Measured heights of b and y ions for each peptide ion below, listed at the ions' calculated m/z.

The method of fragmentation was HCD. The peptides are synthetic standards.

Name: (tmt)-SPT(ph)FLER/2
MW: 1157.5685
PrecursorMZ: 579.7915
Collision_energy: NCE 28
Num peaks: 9
175.1190 100 y1
304.1616 19 y2
317.2022 56 b1
417.2456 14 y3
564.3140 68 y4
595.2690 8 b3
842.3808 4 y6
855.4215 7 b5
984.4641 6 b6

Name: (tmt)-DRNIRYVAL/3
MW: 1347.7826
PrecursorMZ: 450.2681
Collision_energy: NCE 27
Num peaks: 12
132.1019 100 y1
203.1390 50 y2
251.1528 50 b2++
308.1742 23 b3++
345.1971 34 b1
364.7163 9 b4++
442.7668 18 b5++
502.8036 70 y8++
573.8327 25 b7++
609.3513 36 b8++
734.4559 16 y6
848.4988 14 y7

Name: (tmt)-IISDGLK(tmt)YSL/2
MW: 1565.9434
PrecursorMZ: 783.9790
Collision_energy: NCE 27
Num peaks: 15
343.2543 83 b1
456.3383 48 b2
543.3704 13 b3
593.3840 51 b7++
658.3973 100 b4
674.9156 57 b8++
715.4188 5 b5
718.4317 50 b9++
739.4551 10 y4
828.5028 10 b6
852.5392 3 y5
909.5607 59 y6
1024.5876 6 y7
1111.6196 19 y8
1224.7037 29 y9

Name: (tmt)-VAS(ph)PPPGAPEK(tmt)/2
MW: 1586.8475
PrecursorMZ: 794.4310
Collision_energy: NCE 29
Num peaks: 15
329.2386 24 b1
376.2757 20 y1
400.2757 16 b2
462.7712 5 y7++
505.3183 2 y2
511.2976 9 y8++
567.2741 6 b3
602.3711 35 y3
673.4082 5 y4
730.4297 5 y5
827.4824 25 y6
924.5352 30 y7
986.4910 2 b8
1021.5880 100 y8
1259.6234 1 y10

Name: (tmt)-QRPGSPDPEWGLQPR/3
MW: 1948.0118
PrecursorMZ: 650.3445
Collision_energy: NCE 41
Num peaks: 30
175.1190 28 y1
257.6686 6 b2++
272.1717 22 y2
306.1950 2 b3++
334.7057 7 b4++
358.2288 1 b1
378.2217 14 b5++
400.2303 6 y3
426.7481 4 b6++
484.2616 100 b7++
491.7589 2 y8++
513.3143 6 y4
514.3299 6 b2
532.7880 6 b8++
570.3358 35 y5
597.3093 13 b9++
597.7988 4 y10++
668.4041 6 b4
690.3489 4 b10++
718.8596 9 b11++
755.4362 7 b5
756.4152 52 y6
885.4577 16 y7
887.9573 2 b14++
967.5159 21 b7
982.5105 75 y8
1097.5375 2 y9
1193.6112 4 b9
1194.5902 4 y10
1436.7120 2 b11

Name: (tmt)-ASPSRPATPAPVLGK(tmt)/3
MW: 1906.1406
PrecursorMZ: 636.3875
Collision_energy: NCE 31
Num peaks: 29
301.2073 32 b1
364.7163 66 b5++
371.7549 45 y5++
376.2757 26 y1
388.2393 30 b2
433.2972 91 y2
448.7612 9 b7++
455.7998 9 y7++
485.2921 9 b3
499.2850 27 b8++
546.3813 92 y3
572.3242 8 b4
583.3300 63 b10++
631.8564 21 b11++
645.4497 16 y4
668.4191 9 y11++
681.3906 40 b12++
728.4252 7 b5
737.9326 36 b13++
742.5024 100 y5
760.4615 41 y13++
766.4434 14 b14++
803.9775 45 y14++
813.5396 14 y6
910.5923 56 y7
997.5628 8 b8
1165.6527 41 b10
1179.7299 26 y10
1361.7739 7 b12

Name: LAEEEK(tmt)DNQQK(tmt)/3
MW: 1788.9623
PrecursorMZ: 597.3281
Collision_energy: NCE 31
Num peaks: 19
185.1284 49 b2
314.1711 17 b3
376.2757 100 y1
443.2137 6 b4
504.3343 100 y2
522.7742 11 b7++
579.7957 12 b8++
609.8640 39 y6++
632.3929 46 y3
643.8250 19 b9++
674.3853 35 y7++
738.9066 41 y8++
746.4358 33 y4
803.4279 51 y9++
838.9464 27 y10++
861.4628 25 y5
929.5141 6 b6
1044.5410 11 b7
1158.5840 9 b8

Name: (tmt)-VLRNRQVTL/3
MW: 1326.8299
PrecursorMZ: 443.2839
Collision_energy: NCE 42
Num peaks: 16
132.1019 24 y1
233.1496 20 y2
299.7155 15 b3++
329.2386 54 b1
356.7370 13 b4++
434.7876 100 b5++
442.3227 21 b2
443.7645 5 y7++
460.2766 3 y4
498.8168 8 b6++
500.3065 4 y8++
548.3511 1 b7++
598.4238 2 b3
616.3777 3 y5
712.4667 4 b4
730.4206 3 y6

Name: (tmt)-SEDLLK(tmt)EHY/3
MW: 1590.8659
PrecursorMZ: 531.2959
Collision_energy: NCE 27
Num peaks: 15
182.0812 5 y1
319.1401 19 y2
403.2239 3 y4++
446.2448 1 b2
448.1827 5 y3
459.7660 3 y5++
516.3080 21 y6++
561.2718 38 b3
572.8525 41 b6++
637.3738 100 b7++
674.3558 20 b4
705.9033 7 b8++
787.4399 6 b5
805.4406 7 y4
918.5247 2 y5

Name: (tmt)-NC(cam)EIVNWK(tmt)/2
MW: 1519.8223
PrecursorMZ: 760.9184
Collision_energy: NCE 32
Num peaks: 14
344.2131 42 b1
376.2757 66 y1
504.2438 25 b2
562.3550 61 y2
633.2864 100 b3
676.3979 89 y3
746.3704 91 b4
775.4664 65 y4
845.4388 77 b5
888.5505 36 y5
959.4818 67 b6
1017.5930 18 y6
1145.5610 24 b7
1177.6237 27 y7

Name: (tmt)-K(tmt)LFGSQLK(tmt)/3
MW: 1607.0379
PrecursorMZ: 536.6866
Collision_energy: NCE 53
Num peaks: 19
294.2177 100 b1++
350.7597 39 b2++
376.2757 97 y1
424.2939 24 b3++
452.8047 21 b4++
489.3598 34 y2
496.3207 12 b5++
560.3500 5 b6++
587.4281 40 b1
617.4184 5 y3
700.5121 10 b2
704.4504 6 y4
761.4719 10 y5
847.5806 5 b3
904.6021 5 b4
908.5403 6 y6
991.6341 4 b5
1021.6243 3 y7
1119.6926 2 b6

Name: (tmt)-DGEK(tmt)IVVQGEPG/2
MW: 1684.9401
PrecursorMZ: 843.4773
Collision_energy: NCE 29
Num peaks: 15
173.0921 25 y2
345.1971 6 b1
487.2147 1 y5
531.2612 2 b3
550.8394 19 b6++
600.3737 20 b7++
664.4030 26 b8++
692.9136 16 b9++
757.4349 100 b10++
805.9614 3 b11++
888.5191 1 b4
1001.6031 2 b5
1100.6716 3 b6
1199.7400 3 b7
1513.8627 3 b10

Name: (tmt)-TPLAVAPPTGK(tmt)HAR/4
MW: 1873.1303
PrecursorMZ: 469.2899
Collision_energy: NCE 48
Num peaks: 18
175.1190 33 y1
246.1561 6 y2
331.2179 100 b1
332.5364 3 y7+++
383.2150 4 y3
399.2508 7 y5++
428.2707 4 b2
449.7747 13 y6++
498.3010 50 y7++
541.3547 68 b3
546.8274 26 y8++
582.3459 5 y9++
612.3918 82 b4
711.4603 9 b5
782.4974 2 b6
797.4943 2 y5
898.5420 2 y6
995.5948 7 y7

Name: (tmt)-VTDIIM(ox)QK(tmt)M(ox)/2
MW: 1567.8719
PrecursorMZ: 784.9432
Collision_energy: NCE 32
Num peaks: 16
166.0532 3 y1
329.2386 43 b1
430.2863 15 b2
523.3112 8 y2
545.3132 100 b3
651.3697 9 y3
658.3973 42 b4
702.4203 37 b8++
771.4814 43 b5
798.4051 7 y4
911.4892 6 y5
918.5168 8 b6
1024.5732 11 y6
1046.5753 8 b7
1139.6002 4 y7
1240.6478 11 y8